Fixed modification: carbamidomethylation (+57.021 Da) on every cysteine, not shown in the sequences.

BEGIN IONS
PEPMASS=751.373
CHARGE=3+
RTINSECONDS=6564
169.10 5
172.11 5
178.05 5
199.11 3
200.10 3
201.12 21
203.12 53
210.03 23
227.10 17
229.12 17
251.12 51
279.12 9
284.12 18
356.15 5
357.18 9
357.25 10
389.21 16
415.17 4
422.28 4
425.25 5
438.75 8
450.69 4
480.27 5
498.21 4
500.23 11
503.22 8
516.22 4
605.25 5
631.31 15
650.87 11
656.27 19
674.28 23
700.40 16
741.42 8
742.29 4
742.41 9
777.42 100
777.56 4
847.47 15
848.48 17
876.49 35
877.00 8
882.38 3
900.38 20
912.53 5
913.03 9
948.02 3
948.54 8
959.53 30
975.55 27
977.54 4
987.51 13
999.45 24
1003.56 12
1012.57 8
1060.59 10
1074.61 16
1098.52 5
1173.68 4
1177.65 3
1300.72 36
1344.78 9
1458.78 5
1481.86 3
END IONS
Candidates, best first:
  FMPADMTSAPEVVVPEEFKK 90%
Modified residues: none | Chemical formula: C102H158N22O31S2 | Monoisotopic mass: 2251.0905 Da | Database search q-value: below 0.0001 | Precursor neutral mass: 2251.097 Da | Order not shown by the fragments: F1-M2, P3-T7, S8-A9, P10-E11, P15-E17, F18-K20
Marked peaks:
251.12  a(2)
279.12  b(2)
284.12  int(PAD)
356.15  int(PEE)
389.21  y(6)(2+)
415.17  int(MPAD)
422.28  y(3)
438.75  y(7)(2+)
503.22  int(PEEF)
516.22  int(PADMT)
631.31  int(PEEFK)
650.87  y(11)(2+)
777.42  y(6)
876.49  y(7)
975.55  y(8)
987.51  y(18)(2+)
1074.61  y(9)
1300.72  y(11)
1458.78  y(13)
Likely co-fragmented peptide: VEQAAGTLHGVIVQFGGQTPLK, 3+, precursor 750.74. Ions: b(2) 229.12, b(3) 357.18, y(3) 357.25, y(7) 700.40, y(8) 847.47

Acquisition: Protease for the digest: trypsin. Analysis was carried out on Q Exactive.